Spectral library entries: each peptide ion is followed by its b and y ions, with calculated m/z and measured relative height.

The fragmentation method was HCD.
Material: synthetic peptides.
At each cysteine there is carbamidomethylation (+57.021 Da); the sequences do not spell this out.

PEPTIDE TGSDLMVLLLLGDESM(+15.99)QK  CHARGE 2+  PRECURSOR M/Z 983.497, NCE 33
<pre>
147.1128|0.249 (y1+)
159.0764|0.125 (b2+)
275.1714|0.086 (y2+)
361.1354|0.418 (b4+)
422.2068|0.149 (y3+)
474.2195|0.331 (b5+)
509.2388|0.344 (y4+)
605.2599|0.246 (b6+)
638.2814|0.285 (y5+)
704.3284|0.272 (b7+)
753.3083|0.229 (y6+)
810.3298|1.000 (y7+)
817.4124|0.402 (b8+)
923.4139|0.619 (y8+)
930.4965|0.165 (b9+)
1036.4979|0.578 (y9+)
1149.5820|0.389 (y10+)
1262.6660|0.487 (y11+)
1361.7345|0.259 (y12+)
1492.7750|0.130 (y13+)
</pre>

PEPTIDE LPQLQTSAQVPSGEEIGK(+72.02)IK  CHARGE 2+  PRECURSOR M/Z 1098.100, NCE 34
<pre>
147.1128|0.165 (y1+)
339.2027|0.385 (b3+)
452.2867|0.109 (b4+)
517.3344|0.129 (y4+)
945.5251|0.118 (y8+)
1129.6100|1.000 (y10+)
1228.6783|0.111 (y11+)
1615.8538|0.125 (y15+)
</pre>

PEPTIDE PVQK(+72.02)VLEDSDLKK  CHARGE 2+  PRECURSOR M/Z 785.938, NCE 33
<pre>
147.1128|0.166 (y1+)
197.1284|0.375 (b2+)
275.2078|0.260 (y2+)
325.1870|0.726 (b3+)
388.2918|0.247 (y3+)
503.3188|0.059 (y4+)
525.3031|0.727 (b4+)
590.3508|0.302 (y5+)
623.8481|0.032 (y10++)
624.3715|0.329 (b5+)
687.8774|0.164 (y11++)
705.3777|0.277 (y6+)
737.4556|0.118 (b6+)
834.4203|0.426 (y7+)
866.4982|0.088 (b7+)
947.5044|1.000 (y8+)
981.5251|0.062 (b8+)
1046.5729|0.835 (y9+)
1183.5841|0.144 (b10+)
1246.6890|0.625 (y10+)
1296.6682|0.032 (b11+)
1374.7474|0.271 (y11+)
1473.8159|0.119 (y12+)
</pre>

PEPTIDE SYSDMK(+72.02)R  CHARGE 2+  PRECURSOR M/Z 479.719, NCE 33
<pre>
175.1190|0.129 (y1+)
251.1026|0.115 (b2+)
338.1347|0.012 (b3+)
354.6709|0.003 (y5++)
375.2350|0.053 (y2+)
436.2025|0.005 (y6++)
453.1616|0.003 (b4+)
506.2755|0.276 (y3+)
621.3025|0.175 (y4+)
708.3345|1.000 (y5+)
871.3978|0.028 (y6+)
</pre>

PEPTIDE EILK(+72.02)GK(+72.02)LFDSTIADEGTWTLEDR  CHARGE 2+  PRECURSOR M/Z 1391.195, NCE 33
<pre>
175.1190|0.658 (y1+)
243.1339|0.489 (b2+)
290.1459|0.464 (y2+)
356.2180|0.155 (b3+)
419.1885|0.276 (y3+)
532.2725|0.306 (y4+)
556.3341|0.250 (b4+)
613.3555|0.233 (b5+)
633.3203|0.501 (y5+)
813.4716|0.256 (b6+)
819.3995|0.418 (y6+)
920.4472|0.139 (y7+)
926.5557|0.177 (b7+)
977.4687|0.598 (y8+)
1106.5112|0.817 (y9+)
1221.5382|0.628 (y10+)
1292.5753|1.000 (y11+)
1405.6594|0.369 (y12+)
1506.7070|0.204 (y13+)
1593.7391|0.550 (y14+)
1708.7660|0.364 (y15+)
1855.8345|0.506 (y16+)
1968.9186|0.222 (y17+)
</pre>

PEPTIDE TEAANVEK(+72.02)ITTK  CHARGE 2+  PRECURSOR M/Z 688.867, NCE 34
<pre>
147.1128|0.122 (y1+)
231.0975|1.000 (b2+)
248.1605|0.125 (y2+)
302.1347|0.591 (b3+)
349.2082|0.378 (y3+)
373.1718|0.087 (b4+)
396.2291|0.012 (y6++)
462.2922|0.250 (y4+)
487.2147|0.027 (b5+)
502.7848|0.018 (y8++)
586.2831|0.044 (b6+)
662.4083|0.274 (y5+)
791.4509|0.689 (y6+)
890.5193|0.346 (y7+)
1004.5623|0.448 (y8+)
1075.5994|0.392 (y9+)
1146.6365|0.520 (y10+)
1275.6791|0.017 (y11+)
</pre>

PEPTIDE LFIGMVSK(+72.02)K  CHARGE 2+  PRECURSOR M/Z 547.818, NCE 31
<pre>
147.1128|0.104 (y1+)
261.1598|0.897 (b2+)
332.6885|0.038 (y5++)
347.2289|0.171 (y2+)
374.2438|0.044 (b3+)
417.7413|0.067 (y7++)
431.2653|0.011 (b4+)
434.2609|0.402 (y3+)
491.2755|0.001 (y8++)
533.3293|0.222 (y4+)
562.3058|0.017 (b5+)
661.3742|0.006 (b6+)
664.3698|0.147 (y5+)
721.3913|1.000 (y6+)
834.4753|0.815 (y7+)
948.5223|0.005 (b8+)
981.5438|0.125 (y8+)
</pre>

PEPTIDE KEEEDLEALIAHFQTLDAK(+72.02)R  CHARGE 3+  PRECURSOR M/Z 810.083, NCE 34
<pre>
175.1190|0.503 (y1+)
258.1448|0.195 (b2+)
446.2722|0.462 (y3+)
561.2991|0.067 (y4+)
585.7981|0.073 (b10++)
594.3120|0.281 (y9++)
629.8306|0.121 (y10++)
689.8461|0.164 (b12++)
744.3410|0.067 (b6+)
775.4308|0.418 (y6+)
778.4332|0.117 (y13++)
827.4096|0.092 (b14++)
842.9545|0.093 (y14++)
873.3836|0.118 (b7+)
899.4965|0.089 (y15++)
903.4894|0.514 (y7+)
944.4207|0.306 (b8+)
957.0100|0.086 (y16++)
1021.5313|0.117 (y17++)
1050.5579|1.000 (y8+)
1057.5048|0.293 (b9+)
1086.0526|0.211 (y18++)
1150.5739|0.176 (y19++)
1170.5889|0.084 (b10+)
1187.6167|0.531 (y9+)
1241.6260|0.333 (b11+)
1258.6538|0.547 (y10+)
1371.7379|0.197 (y11+)
</pre>

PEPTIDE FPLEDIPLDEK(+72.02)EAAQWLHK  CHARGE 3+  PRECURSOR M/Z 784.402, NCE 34
<pre>
147.1128|0.444 (y1+)
245.1284|0.216 (b2+)
284.1717|0.661 (y2+)
358.2125|0.110 (b3+)
397.2558|0.250 (y3+)
487.2551|0.149 (b4+)
583.3351|0.287 (y4+)
591.8170|0.111 (y9++)
602.2820|0.354 (b5+)
711.3937|0.278 (y5+)
713.8517|0.117 (y11++)
715.3661|1.000 (b6+)
782.4308|0.612 (y6+)
785.3878|0.735 (b13++)
818.9201|0.507 (y13++)
853.4679|0.814 (y7+)
875.4622|0.099 (y14++)
925.5029|0.130 (b8+)
982.5105|0.905 (y8+)
1040.5299|0.255 (b9+)
1182.6266|0.231 (y9+)
1311.6692|0.139 (y10+)
1426.6962|0.197 (y11+)
1636.8330|0.188 (y13+)
</pre>

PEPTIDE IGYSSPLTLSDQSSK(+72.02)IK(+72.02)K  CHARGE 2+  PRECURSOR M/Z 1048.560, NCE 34
<pre>
147.1128|0.200 (y1+)
171.1128|0.132 (b2+)
334.1761|0.125 (b3+)
347.2289|0.606 (y2+)
460.3130|0.284 (y3+)
660.4291|0.225 (y4+)
747.4611|0.143 (y5+)
794.9432|0.106 (y13++)
834.4931|0.213 (y6+)
962.5517|0.179 (y7+)
1077.5786|0.274 (y8+)
1164.6107|1.000 (y9+)
1277.6947|0.374 (y10+)
1378.7424|0.414 (y11+)
1491.8264|0.168 (y12+)
1588.8793|0.556 (y13+)
</pre>